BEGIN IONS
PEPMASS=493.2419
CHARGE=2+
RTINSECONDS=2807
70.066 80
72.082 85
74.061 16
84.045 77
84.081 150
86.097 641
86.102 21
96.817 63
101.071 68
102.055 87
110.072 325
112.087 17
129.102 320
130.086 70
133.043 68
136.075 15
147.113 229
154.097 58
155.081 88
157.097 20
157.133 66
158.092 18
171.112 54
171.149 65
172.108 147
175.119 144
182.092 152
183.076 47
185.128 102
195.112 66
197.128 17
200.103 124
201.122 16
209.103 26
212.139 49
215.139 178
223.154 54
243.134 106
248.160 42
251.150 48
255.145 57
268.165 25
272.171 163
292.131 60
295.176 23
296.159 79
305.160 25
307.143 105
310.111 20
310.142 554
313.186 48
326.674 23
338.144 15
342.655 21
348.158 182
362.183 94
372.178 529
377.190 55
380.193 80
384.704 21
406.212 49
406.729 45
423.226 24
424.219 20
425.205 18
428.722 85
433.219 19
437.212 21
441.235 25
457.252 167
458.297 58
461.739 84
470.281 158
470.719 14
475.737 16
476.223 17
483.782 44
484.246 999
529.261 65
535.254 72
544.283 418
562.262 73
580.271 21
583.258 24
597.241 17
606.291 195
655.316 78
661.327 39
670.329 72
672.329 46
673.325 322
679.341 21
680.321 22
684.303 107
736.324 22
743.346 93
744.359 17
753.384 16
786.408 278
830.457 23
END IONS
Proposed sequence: ELHAEVC[Carbamidomethyl]K (prob. 99%)
Modified residues: carbamidomethylation on C7; Molecular formula: C41H68N12O14S; Share of listed intensity explained: 39%; Precursor neutral mass: 984.469 Da
Peak identities: y1 = 147.113, y2 = 307.143, y3 = 406.212, y4 = 535.254, y5 = 606.291, y6 = 743.346, y6++ = 372.178, y7++ = 428.722, b2 = 243.134, b3 = 380.193, b5 = 580.271, b6 = 679.341, y1-H2O = 129.102, y1-NH3 = 130.086, b3-H2O = 362.183, b4-H2O = 433.219, b5-H2O = 562.262, b6-H2O = 661.327, a1 = 102.055, a2 = 215.139, int. HA = 209.103, int. LH-CO = 223.154, int. LH = 251.150, int. HAE = 338.144, int. HAEV = 437.212, imm(V) = 72.082, imm(E-H2O) = 84.045, imm(K-NH3) = 84.081, imm(L/I) = 86.097, imm(H) = 110.072, imm(C(cam)) = 133.043
Probably co-isolated: QALESGQPR, charge 2, m/z 493.26; its peaks: y1 = 175.119, b2 = 200.103, y2 = 272.171, b3 = 313.186, y4 = 457.252, b5 = 529.261, y5 = 544.283, y6 = 673.325, y7 = 786.408

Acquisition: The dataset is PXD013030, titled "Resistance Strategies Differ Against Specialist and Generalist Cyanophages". Sample details: organism: Synechococcus; treatment: uninfected. Proteins were proteolysed with trypsin. Acquisition details: instrument Q Exactive, fragmentation HCD.